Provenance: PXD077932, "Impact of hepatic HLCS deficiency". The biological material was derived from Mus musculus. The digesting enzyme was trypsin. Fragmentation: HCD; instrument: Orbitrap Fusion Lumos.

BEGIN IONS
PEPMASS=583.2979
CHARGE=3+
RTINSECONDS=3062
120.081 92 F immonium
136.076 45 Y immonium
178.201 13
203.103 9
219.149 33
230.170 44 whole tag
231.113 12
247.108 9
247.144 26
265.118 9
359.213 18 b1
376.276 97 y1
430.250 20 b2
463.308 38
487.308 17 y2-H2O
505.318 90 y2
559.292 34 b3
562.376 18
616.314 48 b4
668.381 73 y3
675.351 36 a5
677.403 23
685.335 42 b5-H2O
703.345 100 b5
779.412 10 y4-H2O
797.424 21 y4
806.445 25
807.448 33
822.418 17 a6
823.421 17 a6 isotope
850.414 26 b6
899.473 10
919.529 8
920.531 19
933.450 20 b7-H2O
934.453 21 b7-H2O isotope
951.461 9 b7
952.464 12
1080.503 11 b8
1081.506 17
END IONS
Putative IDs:
- (+229.16)-EAEGSFTEYEK(+229.16): very strong, 99%
Mods: a TMT 6/10/11-plex tag on the N-terminus and a TMT 6/10/11-plex tag on K11 | Chemical formula: C72[13C]8H120N14[15N]2O27 | Monoisotopic mass: 1746.8718 Da | Precursor mass error: +0.0 ppm | Bond coverage: 10 of 10 | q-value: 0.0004 | Source protein: Nuclear autoantigenic sperm protein (Nasp, Q99MD9) | Organism: Mus musculus | Precursor neutral mass: 1746.872 Da